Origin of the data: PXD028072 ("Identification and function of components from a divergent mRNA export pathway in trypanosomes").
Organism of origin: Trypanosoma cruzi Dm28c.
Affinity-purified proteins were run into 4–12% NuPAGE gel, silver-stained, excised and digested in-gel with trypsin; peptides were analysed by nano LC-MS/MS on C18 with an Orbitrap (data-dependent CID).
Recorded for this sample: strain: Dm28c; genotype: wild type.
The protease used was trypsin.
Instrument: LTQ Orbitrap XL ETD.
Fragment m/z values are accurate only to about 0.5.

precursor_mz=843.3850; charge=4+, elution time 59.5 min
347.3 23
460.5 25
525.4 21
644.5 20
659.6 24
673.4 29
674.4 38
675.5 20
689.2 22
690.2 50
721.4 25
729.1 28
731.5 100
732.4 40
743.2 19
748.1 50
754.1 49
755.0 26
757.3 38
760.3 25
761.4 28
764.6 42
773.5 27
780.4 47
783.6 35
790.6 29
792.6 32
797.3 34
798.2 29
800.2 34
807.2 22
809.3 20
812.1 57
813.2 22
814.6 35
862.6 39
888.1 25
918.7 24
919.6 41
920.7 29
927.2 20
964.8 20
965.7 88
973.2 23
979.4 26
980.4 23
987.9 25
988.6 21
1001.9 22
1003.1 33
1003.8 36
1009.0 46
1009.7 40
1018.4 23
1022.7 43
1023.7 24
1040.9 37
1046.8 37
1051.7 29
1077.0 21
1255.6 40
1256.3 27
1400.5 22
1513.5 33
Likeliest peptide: EAESC(cam)DC(cam)LQGFQIC(cam)HSLGGGTGSGMGTLLISK (90%)
Modifications: carbamidomethylation on C5, carbamidomethylation on C7 and carbamidomethylation on C14; Elemental formula: C138H224N40O50S4; Theoretical neutral mass: 3369.5098 Da; Mass error: +0.3 ppm; Share of listed intensity explained: 25%; Bond coverage: 8 of 31; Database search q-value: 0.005; Neutral mass: 3369.511 Da; Residues the ladder does not order: E1-H15, S16-L17, G19-S23, T27-L29, I30-K32
Assignments:
| m/z | ion |
|---|---|
| 347.3 | y3 +ISK |
| 674.4 | y6 +TLL |
| 731.5 | y7 +G |
| 862.6 | y8 +M |
| 919.6 | y9 +G |
| 918.7 | b15²⁺ |
| 1018.4 | b17²⁺ +SL |
| 1046.8 | b18²⁺ +G |
| 988.6 | y10-H2O |
| 1009.7 | b17-H2O²⁺ |
| 460.5 | y4 or y9²⁺ |
| 760.3 | y23³⁺ or y17-NH3²⁺ |
| 675.5 | y6 13C |
| 732.4 | y7 13C |
| 920.7 | y9 13C |